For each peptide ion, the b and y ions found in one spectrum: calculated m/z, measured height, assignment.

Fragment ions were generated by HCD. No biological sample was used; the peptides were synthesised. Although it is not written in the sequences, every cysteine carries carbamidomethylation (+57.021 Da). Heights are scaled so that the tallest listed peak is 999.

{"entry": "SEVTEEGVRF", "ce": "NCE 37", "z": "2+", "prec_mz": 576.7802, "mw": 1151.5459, "peakList": {"217.082": [999, "b2"], "837.410": [957, "y7"], "936.479": [472, "y8"], "736.362": [395, "y6"], "607.320": [377, "y5"], "478.277": [372, "y4"], "322.187": [65, "y2"], "166.086": [64, "y1"], "316.150": [63, "b3"], "421.256": [27, "y3"], "1065.521": [8, "y9"], "419.209": [6, "y7^2+"]}}

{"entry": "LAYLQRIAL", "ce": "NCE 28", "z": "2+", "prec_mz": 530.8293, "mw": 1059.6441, "peakList": {"876.530": [999, "y7"], "600.383": [678, "y5"], "713.467": [618, "y6"], "185.128": [440, "b2"], "947.567": [360, "y8"], "348.192": [261, "b3"], "745.436": [195, "b6"], "438.769": [192, "y7^2+"], "373.221": [191, "b6^2+"], "858.520": [153, "b7"], "203.139": [149, "y2"], "472.324": [145, "y4"], "132.102": [118, "y1"], "929.557": [78, "b8"], "429.763": [49, "b7^2+"], "465.282": [39, "b8^2+"], "461.276": [27, "b4"], "357.237": [22, "y6^2+"], "474.287": [16, "y8^2+"], "316.223": [12, "y3"], "589.334": [9, "b5"]}}

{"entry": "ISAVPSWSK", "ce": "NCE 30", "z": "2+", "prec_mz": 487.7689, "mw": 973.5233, "peakList": {"604.309": [999, "y5"], "861.446": [474, "y8"], "201.123": [306, "b2"], "774.414": [283, "y7"], "147.113": [226, "y1"], "272.160": [177, "b3"], "703.377": [123, "y6"], "420.224": [80, "y3"], "302.658": [75, "y5^2+"], "507.256": [57, "y4"], "371.229": [41, "b4"], "234.145": [33, "y2"]}}

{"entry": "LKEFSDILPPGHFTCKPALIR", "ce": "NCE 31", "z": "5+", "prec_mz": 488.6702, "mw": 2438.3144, "peakList": {"498.606": [999, "y13^3+"], "569.377": [594, "y5"], "698.880": [496, "y12^2+"], "720.356": [289, "b6"], "466.255": [265, "y12^3+"], "833.440": [260, "b7"], "285.192": [173, "y5^2+"], "747.406": [148, "y13^2+"], "472.324": [71, "y4"], "650.353": [68, "y11^2+"], "621.842": [63, "y10^2+"], "175.119": [58, "y1"], "401.287": [51, "y3"], "958.550": [39, "y8"], "242.186": [37, "b2"], "553.313": [35, "y9^2+"], "360.682": [35, "b6^2+"], "371.229": [33, "b3"], "479.779": [30, "y8^2+"], "690.372": [29, "y18^3+"], "697.472": [29, "y6"], "857.503": [28, "y7"], "429.255": [28, "y7^2+"], "518.297": [27, "b4"], "414.897": [25, "y10^3+"], "233.162": [25, "y6^3+"], "1105.619": [24, "y9"], "641.349": [22, "y17^3+"], "288.203": [20, "y2"], "605.329": [18, "b5"], "680.352": [16, "b18^3+"], "417.224": [15, "b7^2+"], "349.240": [13, "y6^2+"], "433.905": [12, "y11^3+"]}}

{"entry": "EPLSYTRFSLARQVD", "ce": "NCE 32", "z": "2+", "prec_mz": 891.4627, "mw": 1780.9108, "peakList": {"826.941": [999, "y14^2+"], "824.944": [235, "b14^2+"], "775.410": [152, "b13^2+"], "711.380": [145, "b12^2+"], "935.495": [55, "y8"], "788.426": [44, "y7"], "721.873": [32, "y12^2+"], "847.431": [30, "b7"], "517.273": [29, "y4"], "588.310": [27, "y5"], "701.394": [26, "y6"], "778.415": [22, "y13^2+"], "227.103": [21, "b2"]}}

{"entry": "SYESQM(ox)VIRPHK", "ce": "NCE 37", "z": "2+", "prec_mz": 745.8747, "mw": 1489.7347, "peakList": {"251.103": [999, "b2"], "749.478": [488, "y6"], "650.410": [439, "y5"], "537.326": [415, "y4"], "381.224": [360, "y3"], "896.513": [242, "y7"], "380.145": [239, "b3"], "284.172": [190, "y2"], "147.113": [138, "y1"]}}

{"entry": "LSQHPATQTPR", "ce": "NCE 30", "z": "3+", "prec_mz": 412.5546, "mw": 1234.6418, "peakList": {"561.786": [999, "y10^2+"], "770.416": [960, "y7"], "454.241": [344, "y8^2+"], "466.241": [185, "b4"], "385.711": [164, "y7^2+"], "602.326": [154, "y5"], "373.219": [124, "y3"], "501.278": [95, "y4"], "175.119": [94, "y1"], "272.172": [86, "y2"], "907.474": [84, "y8"], "201.123": [81, "b2"], "673.363": [80, "y6"], "735.378": [43, "b7"]}}

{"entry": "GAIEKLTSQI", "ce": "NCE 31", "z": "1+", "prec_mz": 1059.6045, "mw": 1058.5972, "peakList": {"612.372": [999, "b6"], "371.193": [410, "b4"], "713.419": [405, "b7"], "242.150": [397, "b3"], "689.419": [237, "y6"], "928.510": [220, "b9"], "499.287": [200, "b5"], "800.451": [183, "b8"], "818.462": [131, "y7"], "931.546": [51, "y8"], "260.160": [44, "y2"]}}

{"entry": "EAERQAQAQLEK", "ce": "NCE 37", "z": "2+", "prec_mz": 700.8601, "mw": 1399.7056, "peakList": {"1012.481": [999, "b9"], "884.422": [696, "b8"], "147.113": [659, "y1"], "813.385": [537, "b7"], "276.155": [448, "y2"], "389.239": [367, "y3"], "685.326": [291, "b6"], "1254.607": [265, "b11"], "1125.565": [246, "b10"], "407.196": [237, "b7^2+"], "442.715": [229, "b8^2+"], "486.231": [186, "b4"], "588.335": [144, "y5"], "201.087": [103, "b2"], "614.289": [97, "b5"], "506.744": [97, "b9^2+"], "517.298": [70, "y4"], "536.299": [66, "y9^2+"], "787.431": [62, "y7"], "636.339": [53, "y11^2+"], "563.286": [45, "b10^2+"], "343.167": [43, "b6^2+"], "716.394": [39, "y6"], "915.489": [27, "y8"], "330.130": [25, "b3"], "1071.591": [11, "y9"], "1200.633": [8, "y10"], "600.820": [7, "y10^2+"]}}

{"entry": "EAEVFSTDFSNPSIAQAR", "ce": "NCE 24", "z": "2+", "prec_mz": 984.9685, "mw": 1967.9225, "peakList": {"742.421": [999, "y7"], "1393.671": [787, "y13"], "330.130": [584, "b3"], "1540.739": [546, "y14"], "445.252": [545, "y4"], "943.496": [505, "y9"], "1306.639": [456, "y12"], "1205.591": [402, "y11"], "1090.564": [357, "y10"], "429.198": [355, "b4"], "856.464": [333, "y8"], "576.266": [263, "b5"], "374.215": [149, "y3"], "770.873": [141, "y14^2+"], "246.156": [135, "y2"], "879.373": [114, "b8"], "1026.442": [105, "b9"], "1227.516": [78, "b11"], "663.298": [77, "b6"], "201.087": [77, "b2"], "558.336": [75, "y5"], "175.119": [73, "y1"], "820.407": [71, "y15^2+"], "1639.807": [45, "y15"], "1113.474": [44, "b10"]}}

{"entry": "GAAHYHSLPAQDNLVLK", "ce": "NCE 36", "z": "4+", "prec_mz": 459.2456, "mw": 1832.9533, "peakList": {"260.197": [999, "y2"], "147.113": [820, "y1"], "362.662": [759, "b7^2+"], "419.204": [649, "b8^2+"], "837.400": [610, "b8"], "724.316": [494, "b7"], "359.265": [429, "y3"], "637.284": [286, "b6"], "319.146": [273, "b6^2+"], "500.225": [272, "b5"], "467.730": [238, "b9^2+"], "472.349": [214, "y4"], "503.249": [213, "b10^2+"], "337.162": [181, "b4"], "701.419": [150, "y6"], "586.392": [113, "y5"], "129.066": [109, "b2"]}}

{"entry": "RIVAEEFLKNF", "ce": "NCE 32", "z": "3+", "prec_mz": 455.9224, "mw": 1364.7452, "peakList": {"569.341": [999, "b5"], "440.298": [957, "b4"], "698.383": [824, "b6"], "166.086": [756, "y1"], "369.261": [612, "b3"], "408.224": [381, "y3"], "521.308": [245, "y4"], "270.192": [164, "b2"], "958.536": [161, "b8"], "280.129": [128, "y2"], "600.840": [122, "b10^2+"], "845.452": [122, "b7"]}}

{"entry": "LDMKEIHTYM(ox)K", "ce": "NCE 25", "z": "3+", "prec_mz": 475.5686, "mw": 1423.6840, "peakList": {"656.307": [999, "y10^2+"], "598.794": [988, "y9^2+"], "229.118": [296, "b2"], "533.273": [280, "y8^2+"], "558.259": [240, "y4"], "404.705": [217, "y6^2+"], "617.296": [169, "b5"], "434.223": [135, "b7^2+"], "937.445": [101, "y7"], "348.163": [91, "y5^2+"], "695.318": [91, "y5"], "639.797": [87, "b10^2+"], "457.212": [74, "y3"], "147.113": [59, "y1"], "808.402": [53, "y6"], "469.226": [51, "y7^2+"], "484.747": [45, "b8^2+"], "730.380": [43, "b6"], "294.148": [42, "y2"], "488.254": [29, "b4"], "566.279": [28, "b9^2+"], "867.439": [9, "b7"], "360.159": [7, "b3"]}}